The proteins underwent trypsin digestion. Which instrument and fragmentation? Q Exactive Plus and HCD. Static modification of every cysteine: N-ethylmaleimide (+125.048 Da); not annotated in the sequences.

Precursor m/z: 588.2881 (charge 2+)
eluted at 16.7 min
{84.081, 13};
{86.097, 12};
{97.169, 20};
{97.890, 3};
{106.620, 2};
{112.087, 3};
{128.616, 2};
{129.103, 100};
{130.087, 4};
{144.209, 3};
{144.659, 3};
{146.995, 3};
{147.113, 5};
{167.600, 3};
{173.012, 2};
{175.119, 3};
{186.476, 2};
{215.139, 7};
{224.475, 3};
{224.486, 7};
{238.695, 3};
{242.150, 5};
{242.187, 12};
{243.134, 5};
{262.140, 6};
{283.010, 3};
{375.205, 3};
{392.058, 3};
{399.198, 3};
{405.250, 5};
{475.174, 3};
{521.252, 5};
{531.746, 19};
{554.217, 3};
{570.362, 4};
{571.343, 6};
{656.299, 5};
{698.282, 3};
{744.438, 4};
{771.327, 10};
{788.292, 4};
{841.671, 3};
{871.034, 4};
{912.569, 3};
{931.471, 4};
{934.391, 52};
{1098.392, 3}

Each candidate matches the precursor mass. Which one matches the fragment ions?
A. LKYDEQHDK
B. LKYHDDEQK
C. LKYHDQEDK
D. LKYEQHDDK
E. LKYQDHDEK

(A)

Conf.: confident
Fragment matches: y1-H2O 129.10, y7 934.39, y8(2+) 531.75, immonium K-NH3 84.08, b2 242.19, immonium L/I 86.10, y6 771.33, y2 262.14, b3 405.25, y5 656.30, y1 147.11, y1-NH3 130.09, y3 399.20